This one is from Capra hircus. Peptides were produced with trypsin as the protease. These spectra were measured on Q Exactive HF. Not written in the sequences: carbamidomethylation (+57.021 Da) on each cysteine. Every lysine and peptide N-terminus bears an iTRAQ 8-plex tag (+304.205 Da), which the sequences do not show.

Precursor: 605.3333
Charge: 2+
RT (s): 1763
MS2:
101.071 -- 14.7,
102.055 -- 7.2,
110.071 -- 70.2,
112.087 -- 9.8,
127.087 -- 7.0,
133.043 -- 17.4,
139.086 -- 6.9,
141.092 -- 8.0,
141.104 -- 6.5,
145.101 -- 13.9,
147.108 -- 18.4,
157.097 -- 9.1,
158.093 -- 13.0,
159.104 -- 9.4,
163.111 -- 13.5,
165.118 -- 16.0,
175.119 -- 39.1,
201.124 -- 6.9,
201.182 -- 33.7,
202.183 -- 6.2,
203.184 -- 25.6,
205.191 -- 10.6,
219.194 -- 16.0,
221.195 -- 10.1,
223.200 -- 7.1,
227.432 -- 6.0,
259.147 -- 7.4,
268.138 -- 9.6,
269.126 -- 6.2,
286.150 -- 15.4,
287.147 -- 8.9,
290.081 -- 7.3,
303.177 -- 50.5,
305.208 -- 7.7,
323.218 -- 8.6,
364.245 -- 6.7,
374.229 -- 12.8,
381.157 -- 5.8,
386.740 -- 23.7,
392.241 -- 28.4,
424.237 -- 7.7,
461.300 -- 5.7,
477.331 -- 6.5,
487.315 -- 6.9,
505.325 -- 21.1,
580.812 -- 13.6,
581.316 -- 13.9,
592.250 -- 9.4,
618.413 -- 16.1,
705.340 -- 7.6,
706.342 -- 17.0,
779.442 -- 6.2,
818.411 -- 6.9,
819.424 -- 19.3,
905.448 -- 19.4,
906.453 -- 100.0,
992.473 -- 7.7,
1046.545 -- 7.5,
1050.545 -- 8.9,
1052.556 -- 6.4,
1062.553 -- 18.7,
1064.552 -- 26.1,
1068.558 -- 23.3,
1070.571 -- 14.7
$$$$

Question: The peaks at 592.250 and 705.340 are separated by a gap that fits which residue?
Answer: The gap comes to 113.090. The residue that fits is leucine or isoleucine (L/I), residue mass 113.084.

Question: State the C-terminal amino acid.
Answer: The residue is arginine (R).

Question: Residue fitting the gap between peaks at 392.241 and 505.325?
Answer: The distance between the peaks is 113.084, which fits the residue mass of leucine or isoleucine (L/I), 113.084.

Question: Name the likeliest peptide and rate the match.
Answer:
* SLLCEQR | secure

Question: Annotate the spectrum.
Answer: 175.119 y1 | 303.177 y2 | 592.250 y4 | 705.340 y5 | 818.411 y6 | 392.241 b1 | 505.325 b2 | 618.413 b3 | 158.093 y1-17 | 286.150 y2-17 | 487.315 b2-18 | 364.245 a1 | 477.331 a2 | 101.071 imm. Q | 102.055 imm. E | 112.087 imm. R-17 | 133.043 imm. C(cam)